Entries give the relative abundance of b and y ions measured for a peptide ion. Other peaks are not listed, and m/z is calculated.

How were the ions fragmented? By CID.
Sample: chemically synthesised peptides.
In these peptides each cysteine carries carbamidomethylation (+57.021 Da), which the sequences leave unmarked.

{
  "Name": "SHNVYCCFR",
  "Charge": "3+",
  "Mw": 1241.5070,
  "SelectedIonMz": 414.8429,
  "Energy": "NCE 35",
  "masses": [161.60, 170.07, 175.12, 219.61, 225.10, 241.61, 301.14, 321.63, 322.19, 339.14, 381.16, 403.16, 438.21, 452.69, 461.17, 482.22, 509.72, 534.70, 578.24, 601.27, 642.25, 761.30, 805.31, 921.33],
  "heights": [1, 1, 7, 1, 7, 7, 48, 33, 33, 4, 84, 34, 59, 5, 14, 96, 2, 3, 1, 26, 100, 2, 1, 1],
  "ion": ["y2^2+", "b3^2+", "y1", "b4^2+", "b2", "y3^2+", "b5^2+", "y4^2+", "y2", "b3", "b6^2+", "y5^2+", "b4", "y6^2+", "b7^2+", "y3", "y7^2+", "b8^2+", "y8^2+", "b5", "y4", "b6", "y5", "b7"]
}

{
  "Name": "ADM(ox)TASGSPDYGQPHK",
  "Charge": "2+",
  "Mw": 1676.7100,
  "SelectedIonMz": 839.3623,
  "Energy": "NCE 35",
  "masses": [284.17, 334.11, 381.22, 435.15, 471.23, 506.19, 509.28, 543.25, 566.30, 593.22, 622.29, 650.24, 729.37, 737.28, 746.33, 766.31, 803.84, 834.33, 844.39, 941.45, 949.36, 1028.48, 1085.50, 1112.42, 1169.44, 1172.53, 1243.57, 1297.50, 1344.62, 1394.55, 1531.61],
  "heights": [1, 3, 31, 4, 1, 10, 1, 2, 19, 6, 2, 4, 45, 32, 37, 7, 3, 1, 1, 100, 13, 24, 45, 7, 2, 64, 15, 21, 8, 1, 4],
  "ion": ["y2", "b3", "y3", "b4", "y8^2+", "b5", "y4", "y10^2+", "y5", "b6", "y12^2+", "b7", "y6", "b8", "y14^2+", "b15^2+", "y15^2+", "b9", "y7", "y8", "b10", "y9", "y10", "b11", "b12", "y11", "y12", "b13", "y13", "b14", "b15"]
}

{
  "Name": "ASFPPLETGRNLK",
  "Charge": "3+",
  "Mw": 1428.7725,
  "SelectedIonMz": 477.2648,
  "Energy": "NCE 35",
  "masses": [147.11, 159.08, 260.20, 294.18, 306.14, 344.71, 374.24, 403.20, 409.23, 500.25, 514.30, 528.78, 562.82, 585.80, 587.36, 636.36, 642.34, 679.88, 688.41, 742.38, 817.45],
  "heights": [1, 3, 1, 1, 2, 1, 1, 1, 1, 1, 4, 1, 100, 1, 1, 71, 1, 8, 1, 1, 1],
  "ion": ["y1", "b2", "y2", "y5^2+", "b3", "y6^2+", "y3", "b4", "y7^2+", "b5", "y9^2+", "b10^2+", "y10^2+", "b11^2+", "y5", "y11^2+", "b12^2+", "y12^2+", "y6", "b7", "y7"]
}

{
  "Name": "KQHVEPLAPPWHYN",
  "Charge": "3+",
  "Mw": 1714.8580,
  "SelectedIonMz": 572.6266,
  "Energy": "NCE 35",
  "masses": [217.10, 247.15, 257.16, 296.12, 310.13, 311.67, 358.66, 360.20, 394.22, 407.19, 416.74, 433.18, 442.71, 452.26, 493.29, 499.25, 500.78, 547.77, 612.30, 619.26, 622.33, 642.35, 710.88, 716.32, 719.38, 730.36, 792.41, 794.39, 813.37, 832.47, 884.40, 903.50, 997.49, 1000.56, 1094.54],
  "heights": [1, 1, 1, 2, 1, 2, 2, 2, 2, 69, 14, 2, 13, 78, 2, 2, 8, 24, 3, 1, 13, 1, 6, 10, 100, 1, 11, 2, 42, 6, 7, 27, 1, 1, 1],
  "ion": ["y3^2+", "b4^2+", "b2", "y2", "y4^2+", "b5^2+", "y5^2+", "b6^2+", "b3", "y6^2+", "b7^2+", "y3", "y7^2+", "b8^2+", "b4", "y8^2+", "b9^2+", "y9^2+", "y10^2+", "y4", "b5", "b11^2+", "b12^2+", "y5", "b6", "y12^2+", "b13^2+", "y13^2+", "y6", "b7", "y7", "b8", "y8", "b9", "y9"]
}

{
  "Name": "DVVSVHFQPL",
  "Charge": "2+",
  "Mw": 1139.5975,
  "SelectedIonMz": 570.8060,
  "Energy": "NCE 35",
  "masses": [215.10, 229.15, 314.17, 319.17, 321.17, 357.21, 401.20, 414.22, 456.73, 463.76, 500.27, 504.28, 505.26, 513.29, 637.33, 641.34, 740.41, 784.40, 827.44, 912.46, 926.51, 1009.51, 1025.58],
  "heights": [3, 50, 2, 1, 1, 1, 1, 1, 3, 9, 1, 1, 10, 1, 1, 3, 2, 1, 9, 100, 8, 1, 1],
  "ion": ["b2", "y2", "b3", "b6^2+", "y5^2+", "y3", "b4", "y7^2+", "b8^2+", "y8^2+", "b5", "y4", "b9^2+", "y9^2+", "b6", "y5", "y6", "b7", "y7", "b8", "y8", "b9", "y9"]
}

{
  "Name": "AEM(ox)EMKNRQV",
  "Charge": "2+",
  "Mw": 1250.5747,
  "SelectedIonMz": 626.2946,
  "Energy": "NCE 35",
  "masses": [201.09, 246.14, 348.12, 388.22, 402.25, 425.68, 452.74, 477.16, 503.73, 516.29, 526.25, 567.76, 590.78, 608.21, 644.38, 736.30, 775.42, 850.34, 904.47, 1006.44, 1051.50],
  "heights": [3, 3, 6, 6, 16, 1, 2, 19, 16, 59, 100, 62, 14, 30, 41, 2, 33, 4, 16, 8, 2],
  "ion": ["b2", "y2", "b3", "y6^2+", "y3", "b7^2+", "y7^2+", "b4", "b8^2+", "y4", "y8^2+", "b9^2+", "y9^2+", "b5", "y5", "b6", "y6", "b7", "y7", "b8", "y8"]
}

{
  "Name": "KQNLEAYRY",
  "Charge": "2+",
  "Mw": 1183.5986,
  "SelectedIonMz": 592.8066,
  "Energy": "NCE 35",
  "masses": [182.08, 257.16, 286.64, 307.17, 338.18, 351.17, 371.20, 424.22, 464.73, 484.29, 501.25, 502.27, 528.76, 572.28, 613.33, 684.37, 701.33, 814.41, 847.43, 928.45, 1003.53, 1056.51],
  "heights": [3, 7, 1, 1, 20, 2, 2, 1, 2, 14, 32, 85, 12, 68, 8, 7, 58, 30, 6, 100, 3, 91],
  "ion": ["y1", "b2", "y4^2+", "b5^2+", "y2", "y5^2+", "b3", "b7^2+", "y7^2+", "b4", "y3", "b8^2+", "y8^2+", "y4", "b5", "b6", "y5", "y6", "b7", "y7", "b8", "y8"]
}

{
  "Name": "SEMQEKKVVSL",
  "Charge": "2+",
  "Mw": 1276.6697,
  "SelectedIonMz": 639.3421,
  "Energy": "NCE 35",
  "masses": [217.08, 219.13, 273.19, 318.20, 348.12, 367.16, 417.27, 431.21, 465.78, 476.18, 480.74, 530.28, 531.30, 545.37, 573.79, 595.83, 605.22, 673.46, 733.32, 802.50, 861.41, 930.56, 960.48, 1059.55, 1061.60, 1146.58],
  "heights": [18, 15, 1, 4, 9, 1, 2, 5, 16, 6, 15, 78, 100, 18, 45, 6, 19, 28, 4, 15, 13, 16, 32, 30, 8, 1],
  "ion": ["b2", "y2", "y5^2+", "y3", "b3", "b6^2+", "y4", "b7^2+", "y8^2+", "b4", "b8^2+", "b9^2+", "y9^2+", "y5", "b10^2+", "y10^2+", "b5", "y6", "b6", "y7", "b7", "y8", "b8", "b9", "y9", "b10"]
}

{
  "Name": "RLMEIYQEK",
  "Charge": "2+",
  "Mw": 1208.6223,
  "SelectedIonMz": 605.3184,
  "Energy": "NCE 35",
  "masses": [270.19, 276.16, 284.14, 322.18, 401.23, 404.21, 405.21, 467.74, 470.73, 527.27, 530.28, 532.27, 567.28, 643.36, 680.36, 806.42, 809.40, 934.48, 940.44, 1053.53, 1063.52],
  "heights": [2, 17, 1, 1, 7, 15, 4, 1, 1, 1, 57, 11, 30, 94, 24, 87, 4, 100, 5, 8, 82],
  "ion": ["b2", "y2", "y4^2+", "b5^2+", "b3", "y3", "y6^2+", "b7^2+", "y7^2+", "y8^2+", "b4", "b8^2+", "y4", "b5", "y5", "b6", "y6", "b7", "y7", "y8", "b8"]
}

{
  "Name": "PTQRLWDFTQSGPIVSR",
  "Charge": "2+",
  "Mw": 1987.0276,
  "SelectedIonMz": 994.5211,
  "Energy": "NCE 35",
  "masses": [327.17, 361.22, 422.24, 474.30, 483.27, 522.77, 546.30, 571.36, 573.29, 596.35, 603.81, 628.38, 637.32, 696.85, 709.35, 715.41, 753.39, 757.87, 782.43, 814.41, 831.44, 843.47, 895.47, 897.46, 907.47, 944.52, 945.99, 1044.53, 1091.58, 1145.57, 1206.61, 1273.63, 1360.66, 1392.69, 1417.69, 1505.77, 1514.74, 1627.82, 1726.89, 1813.92],
  "heights": [1, 1, 1, 1, 3, 1, 1, 2, 1, 2, 1, 4, 1, 1, 1, 4, 1, 1, 4, 1, 3, 3, 2, 88, 1, 5, 4, 3, 100, 2, 8, 3, 2, 7, 3, 6, 1, 1, 1, 2],
  "ion": ["b3", "y3", "y8^2+", "y4", "b4", "b8^2+", "y10^2+", "y5", "b9^2+", "b5", "y11^2+", "y6", "b10^2+", "y12^2+", "b12^2+", "y7", "y13^2+", "b13^2+", "b6", "b14^2+", "y14^2+", "y8", "y15^2+", "b7", "b16^2+", "y9", "y16^2+", "b8", "y10", "b9", "y11", "b10", "b11", "y12", "b12", "y13", "b13", "b14", "b15", "b16"]
}

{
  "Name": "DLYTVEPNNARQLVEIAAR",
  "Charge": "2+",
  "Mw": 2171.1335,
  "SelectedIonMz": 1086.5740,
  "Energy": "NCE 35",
  "masses": [317.19, 392.18, 430.28, 493.23, 528.32, 559.32, 563.84, 592.30, 620.86, 637.31, 658.39, 677.88, 701.34, 721.34, 726.41, 757.88, 771.47, 790.93, 807.42, 818.39, 840.46, 871.94, 890.99, 899.53, 928.48, 932.44, 964.00, 972.52, 1029.06, 1046.48, 1055.63, 1117.52, 1126.67, 1240.71, 1273.62, 1354.76, 1401.68, 1451.81, 1514.76, 1580.85, 1613.83, 1679.92, 1742.87, 1780.97, 1855.95, 1926.99, 1944.03, 1998.03],
  "heights": [1, 1, 7, 1, 1, 2, 1, 1, 1, 1, 2, 1, 1, 1, 60, 1, 3, 1, 1, 1, 2, 1, 3, 5, 1, 1, 1, 3, 100, 1, 2, 1, 1, 1, 2, 1, 1, 1, 1, 1, 2, 1, 7, 1, 1, 1, 1, 4],
  "ion": ["y3", "b3", "y4", "b4", "y9^2+", "y5", "y10^2+", "b5", "y11^2+", "b11^2+", "y6", "y12^2+", "b12^2+", "b6", "y13^2+", "b13^2+", "y7", "y14^2+", "b14^2+", "b7", "y15^2+", "b15^2+", "y16^2+", "y8", "b16^2+", "b8", "b17^2+", "y17^2+", "y18^2+", "b9", "y9", "b10", "y10", "y11", "b11", "y12", "b12", "y13", "b13", "y14", "b14", "y15", "b15", "y16", "b16", "b17", "y17", "b18"]
}

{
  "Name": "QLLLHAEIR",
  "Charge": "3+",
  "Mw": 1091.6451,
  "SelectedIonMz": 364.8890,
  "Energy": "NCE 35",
  "masses": [175.12, 209.13, 242.15, 244.65, 288.20, 303.19, 313.17, 355.23, 369.72, 403.23, 417.25, 426.26, 459.77, 468.32, 482.80, 488.28, 605.38, 625.34, 676.41, 738.43, 805.46],
  "heights": [3, 1, 3, 2, 17, 4, 52, 14, 49, 7, 7, 100, 2, 1, 3, 19, 1, 1, 1, 1, 1],
  "ion": ["y1", "y3^2+", "b2", "y4^2+", "y2", "b5^2+", "y5^2+", "b3", "y6^2+", "b7^2+", "y3", "y7^2+", "b8^2+", "b4", "y8^2+", "y4", "b5", "y5", "b6", "y6", "b7"]
}

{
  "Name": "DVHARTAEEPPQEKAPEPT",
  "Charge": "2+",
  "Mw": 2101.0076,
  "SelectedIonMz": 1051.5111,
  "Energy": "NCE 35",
  "masses": [346.16, 352.16, 423.20, 443.21, 505.24, 514.25, 547.28, 579.30, 602.29, 611.80, 642.35, 666.32, 676.32, 680.35, 730.84, 751.38, 762.36, 771.39, 830.41, 840.42, 875.93, 878.93, 880.43, 899.45, 943.46, 944.46, 994.00, 996.50, 1009.47, 1093.55, 1106.52, 1203.58, 1222.59, 1331.63, 1351.64, 1422.67, 1460.68, 1523.72, 1588.77, 1659.81, 1679.82, 1750.86, 1756.86, 1885.90, 1887.92],
  "heights": [1, 1, 1, 4, 1, 4, 1, 2, 1, 1, 4, 2, 1, 1, 2, 4, 2, 2, 33, 1, 2, 8, 22, 1, 39, 11, 18, 4, 100, 54, 5, 1, 4, 6, 1, 1, 8, 1, 10, 15, 1, 1, 1, 1, 1],
  "ion": ["y3", "b3", "b4", "y4", "b9^2+", "y5", "y10^2+", "b5", "b11^2+", "y11^2+", "y6", "b12^2+", "y12^2+", "b6", "b13^2+", "b7", "y14^2+", "y7", "b15^2+", "y15^2+", "y16^2+", "b16^2+", "b8", "y8", "b17^2+", "y17^2+", "y18^2+", "y9", "b9", "y10", "b10", "b11", "y11", "b12", "y12", "y13", "b13", "y14", "b14", "b15", "y15", "y16", "b16", "b17", "y17"]
}